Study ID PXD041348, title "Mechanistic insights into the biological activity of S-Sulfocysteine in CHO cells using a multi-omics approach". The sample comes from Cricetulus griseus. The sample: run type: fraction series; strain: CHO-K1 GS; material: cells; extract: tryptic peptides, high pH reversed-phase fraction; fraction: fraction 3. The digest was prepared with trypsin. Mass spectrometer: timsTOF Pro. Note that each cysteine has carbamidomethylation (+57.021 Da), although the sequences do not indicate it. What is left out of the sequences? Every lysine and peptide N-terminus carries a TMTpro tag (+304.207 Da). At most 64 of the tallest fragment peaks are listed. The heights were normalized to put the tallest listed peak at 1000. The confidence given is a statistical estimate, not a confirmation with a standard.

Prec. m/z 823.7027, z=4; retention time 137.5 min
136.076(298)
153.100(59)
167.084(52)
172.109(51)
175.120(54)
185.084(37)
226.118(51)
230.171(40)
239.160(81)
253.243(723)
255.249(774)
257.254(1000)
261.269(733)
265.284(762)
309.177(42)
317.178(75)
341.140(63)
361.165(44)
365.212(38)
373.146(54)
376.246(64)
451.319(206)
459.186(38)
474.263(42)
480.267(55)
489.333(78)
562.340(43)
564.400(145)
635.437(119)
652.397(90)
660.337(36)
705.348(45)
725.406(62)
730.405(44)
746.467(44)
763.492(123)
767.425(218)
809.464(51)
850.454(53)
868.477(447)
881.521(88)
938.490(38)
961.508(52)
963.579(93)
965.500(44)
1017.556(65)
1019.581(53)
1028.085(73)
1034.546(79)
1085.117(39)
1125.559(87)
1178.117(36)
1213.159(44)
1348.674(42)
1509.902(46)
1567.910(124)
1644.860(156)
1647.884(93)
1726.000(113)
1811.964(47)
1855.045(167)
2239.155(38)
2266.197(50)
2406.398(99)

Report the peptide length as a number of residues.
Number of residues: 20.

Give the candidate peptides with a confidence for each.
AIYDTPCIQAESEKWQQALK
Match probability: 99%
Close rivals: nothing close

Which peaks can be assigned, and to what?
immonium Y = 136.076, b1 = 376.246, y1 = 451.319, b2 = 489.333, y2 = 564.400, y3 = 635.437, b3 = 652.397, y4-17 = 746.467, y4 = 763.492, b4 = 767.425, b5-18 = 850.454, b5 = 868.477, b7 = 1125.559, b9-18 = 1348.674, y7 = 1509.902, y9 = 1726.000, y10 = 1855.045

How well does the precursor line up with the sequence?
The calculated value is m/z 823.7020, and the resulting error is +0.8 ppm.

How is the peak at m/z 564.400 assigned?
That's y2 at m/z 564.400, in other words the last 2 residues (LK), charge 1+.